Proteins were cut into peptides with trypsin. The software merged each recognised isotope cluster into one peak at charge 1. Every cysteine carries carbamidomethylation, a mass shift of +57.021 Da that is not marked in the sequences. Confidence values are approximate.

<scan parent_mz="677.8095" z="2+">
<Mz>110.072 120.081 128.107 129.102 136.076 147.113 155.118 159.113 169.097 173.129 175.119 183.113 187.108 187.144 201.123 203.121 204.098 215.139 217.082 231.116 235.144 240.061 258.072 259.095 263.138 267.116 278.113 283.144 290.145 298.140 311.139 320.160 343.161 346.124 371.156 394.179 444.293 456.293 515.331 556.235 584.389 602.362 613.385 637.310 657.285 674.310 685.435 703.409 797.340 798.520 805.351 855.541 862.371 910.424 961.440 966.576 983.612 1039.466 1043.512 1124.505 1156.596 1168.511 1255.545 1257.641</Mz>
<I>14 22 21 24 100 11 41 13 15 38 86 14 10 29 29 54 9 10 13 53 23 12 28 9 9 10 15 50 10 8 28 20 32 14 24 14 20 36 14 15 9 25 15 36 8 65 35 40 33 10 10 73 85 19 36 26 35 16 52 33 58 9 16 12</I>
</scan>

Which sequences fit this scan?
VMYVGMPASEDR [99%]

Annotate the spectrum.
136.076 = immonium Y, 175.119 = y1, 203.121 = a2, 231.116 = b2, 290.145 = y2, 320.160 = int YVG, 394.179 = b3, 657.285 = y6-NH3, 674.310 = y6, 805.351 = y7, 862.371 = y8, 961.440 = y9, 1124.505 = y10, 1255.545 = y11